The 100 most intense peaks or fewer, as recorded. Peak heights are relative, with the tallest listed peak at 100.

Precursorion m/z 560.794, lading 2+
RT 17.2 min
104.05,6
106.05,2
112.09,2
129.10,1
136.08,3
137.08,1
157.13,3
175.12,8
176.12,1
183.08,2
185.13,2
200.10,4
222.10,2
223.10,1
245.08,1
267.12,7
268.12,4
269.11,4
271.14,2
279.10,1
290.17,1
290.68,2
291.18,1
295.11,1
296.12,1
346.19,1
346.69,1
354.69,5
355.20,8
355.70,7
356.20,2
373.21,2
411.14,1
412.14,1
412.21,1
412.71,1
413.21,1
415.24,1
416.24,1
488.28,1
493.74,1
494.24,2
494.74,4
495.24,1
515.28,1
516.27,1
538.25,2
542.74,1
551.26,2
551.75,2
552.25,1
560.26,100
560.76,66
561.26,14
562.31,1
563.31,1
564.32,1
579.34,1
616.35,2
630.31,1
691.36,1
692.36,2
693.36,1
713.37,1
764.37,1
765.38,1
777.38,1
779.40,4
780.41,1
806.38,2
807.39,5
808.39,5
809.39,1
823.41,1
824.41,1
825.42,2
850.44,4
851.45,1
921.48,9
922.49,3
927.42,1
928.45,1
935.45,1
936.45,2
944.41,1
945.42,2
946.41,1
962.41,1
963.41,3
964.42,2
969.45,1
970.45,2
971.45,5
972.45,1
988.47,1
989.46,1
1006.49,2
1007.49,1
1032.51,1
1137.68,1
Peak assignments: 112.09 [R-17 immonium], 136.08 [Y immonium], 137.08 [Y immonium isotope], 175.12 [y1], 176.12 [y1 isotope], 183.08 [b2-17], 200.10 [b2], 271.14 [b3], 488.28 [y4], 516.27 [y9-18^2], 616.35 [y5], 779.40 [y6], 780.41 [y6 isotope], 850.44 [y7], 851.45 [y7 isotope], 921.48 [y8], 922.49 [y8 isotope], 928.45 [b9-18], 1032.51 [y9-17]
Ranking: {"AQAAYQEALR": "99%"}
PTMs: none
Monoisotopic mass: 1119.5673 Da
Matched intensity: 14%
Cleavages seen: 6 of 9
Measured neutral mass: 1119.573 Da
Order not fixed by the main ion series: A1-Q2, E7-L9
Another precursor seems to contribute: IAGTFDAAPEK, charge 2, m/z 560.29; its peaks: 185.13 [b2], 373.21 [y3], 515.28 [y5], 777.38 [y7], 935.45 [y9]

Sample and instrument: Conditions of this sample: material: cells; genotype: wild type; treatment: electron donor: methanol; dose: 20 mM; medium: sulfate basal medium with cobalt and vitamin B12; time: mid-exponential phase. Proteins were proteolysed with trypsin. The measurements used Orbitrap Exploris 480 as the mass spectrometer and HCD for fragmentation.